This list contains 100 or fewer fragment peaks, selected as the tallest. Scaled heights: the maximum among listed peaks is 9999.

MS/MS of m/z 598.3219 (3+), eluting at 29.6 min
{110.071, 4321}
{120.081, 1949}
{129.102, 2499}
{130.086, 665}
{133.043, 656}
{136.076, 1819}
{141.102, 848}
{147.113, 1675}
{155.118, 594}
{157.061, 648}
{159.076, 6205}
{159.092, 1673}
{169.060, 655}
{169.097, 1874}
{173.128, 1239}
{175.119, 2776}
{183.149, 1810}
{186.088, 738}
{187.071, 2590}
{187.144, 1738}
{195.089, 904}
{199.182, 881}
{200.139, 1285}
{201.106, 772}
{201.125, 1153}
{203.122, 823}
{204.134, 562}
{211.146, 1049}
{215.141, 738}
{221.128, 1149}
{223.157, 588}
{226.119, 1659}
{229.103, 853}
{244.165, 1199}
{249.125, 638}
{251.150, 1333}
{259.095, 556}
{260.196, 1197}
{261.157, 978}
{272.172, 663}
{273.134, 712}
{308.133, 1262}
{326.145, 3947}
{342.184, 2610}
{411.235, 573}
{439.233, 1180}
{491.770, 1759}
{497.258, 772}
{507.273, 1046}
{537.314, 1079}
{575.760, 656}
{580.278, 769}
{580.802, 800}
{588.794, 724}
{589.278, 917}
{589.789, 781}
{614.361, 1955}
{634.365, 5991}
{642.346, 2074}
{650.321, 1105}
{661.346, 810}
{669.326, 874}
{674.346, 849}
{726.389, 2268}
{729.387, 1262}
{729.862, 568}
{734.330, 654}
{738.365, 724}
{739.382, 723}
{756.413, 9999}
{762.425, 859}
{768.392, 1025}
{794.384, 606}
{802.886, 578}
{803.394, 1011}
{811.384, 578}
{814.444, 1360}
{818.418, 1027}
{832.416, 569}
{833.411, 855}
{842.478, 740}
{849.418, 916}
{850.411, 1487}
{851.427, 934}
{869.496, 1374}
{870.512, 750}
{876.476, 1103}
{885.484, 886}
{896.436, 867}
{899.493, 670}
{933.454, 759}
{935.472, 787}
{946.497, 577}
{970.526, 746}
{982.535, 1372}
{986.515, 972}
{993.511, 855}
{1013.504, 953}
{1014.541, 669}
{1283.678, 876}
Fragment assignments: immonium H at 110.07, y1 at 175.12, a2 at 201.11, b2 at 229.10, y2 at 272.17, b3 at 342.18, b4 at 439.23, b10-H2O(2+) at 507.27, y5 at 537.31, y6 at 634.37, y12(2+) at 642.35, internal-PSISHQ at 650.32, y14(2+) at 726.39, y7 at 762.43, b9-H2O at 876.48, y8 at 899.49, y9 at 986.52, y12 at 1283.68
Putative IDs:
- MPLPAPSISHQPPPAPR, 99%
Chemical formula: C81H129N23O21S | Precursor mass error: -0.9 ppm | Share of listed intensity explained: 24% | Source protein: YLP motif-containing protein 1 (YLPM1, E1BGC5) | Position in protein: 1792-1808 | Organism: Bos taurus | Observed mass: 1791.944 Da

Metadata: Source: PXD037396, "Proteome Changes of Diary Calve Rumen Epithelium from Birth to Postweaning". Material from Bos taurus was analysed. Recorded for this sample: strain: Holstein; material: rumen epithelium. The proteins underwent trypsin digestion. Fragmentation: HCD; instrument: Q Exactive HF.